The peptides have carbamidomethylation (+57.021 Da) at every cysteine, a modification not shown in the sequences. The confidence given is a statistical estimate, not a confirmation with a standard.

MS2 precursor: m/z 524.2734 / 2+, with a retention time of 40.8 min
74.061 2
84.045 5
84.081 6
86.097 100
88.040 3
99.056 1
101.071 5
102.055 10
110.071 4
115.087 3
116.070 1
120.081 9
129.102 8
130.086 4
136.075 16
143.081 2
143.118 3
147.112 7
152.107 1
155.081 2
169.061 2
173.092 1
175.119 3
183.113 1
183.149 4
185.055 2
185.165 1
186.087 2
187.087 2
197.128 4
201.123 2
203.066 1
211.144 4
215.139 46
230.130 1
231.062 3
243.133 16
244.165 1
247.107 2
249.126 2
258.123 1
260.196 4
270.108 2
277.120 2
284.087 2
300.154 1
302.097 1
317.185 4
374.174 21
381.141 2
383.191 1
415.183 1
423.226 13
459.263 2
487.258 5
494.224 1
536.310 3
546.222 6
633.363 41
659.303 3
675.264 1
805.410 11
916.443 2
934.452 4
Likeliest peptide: LEGDPLM(diox)IK (confidence 90%)
Calculated mass: 1046.5318 Da
Precursor mass error: +0.4 ppm
Share of listed intensity explained: 79%
Bond coverage: 8 of 8
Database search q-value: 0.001
Protein match: Ribulose bisphosphate carboxylase large chain (rbcL, Q9TK52)
Residues: 338-346
Organism: Phaeodactylum tricornutum
Residues the ladder does not order: none
Marked peaks: 84.045: imm. E-H2O, 84.081: imm. K-NH3, 86.097: imm. L/I, 88.040: imm. D, 102.055: imm. E, 129.102: y1-H2O, 130.086: y1-NH3, 147.112: y1, 183.149: internal-PL-CO, 211.144: internal-PL, 215.139: a2, 243.133: b2, 249.126: internal-LM(diox)-CO, 260.196: y2, 270.108: internal-GDP, 277.120: internal-LM(diox), 284.087: internal-EGD-H2O, 300.154: b3, 302.097: internal-EGD, 317.185: y5++, 374.174: internal-PLM(diox), 383.191: internal-GDPL, 415.183: b4, 423.226: y3, 487.258: internal-PLM(diox)I, 494.224: b5-H2O, 536.310: y4, 633.363: y5, 805.410: y7, 916.443: y8-H2O, 934.452: y8

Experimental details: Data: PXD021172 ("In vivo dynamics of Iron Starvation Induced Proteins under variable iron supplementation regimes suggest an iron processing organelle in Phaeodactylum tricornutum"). The biological material was derived from Phaeodactylum tricornutum. Experimental condition: material: cells. Protease for the digest: trypsin. The instrument was Q Exactive Plus.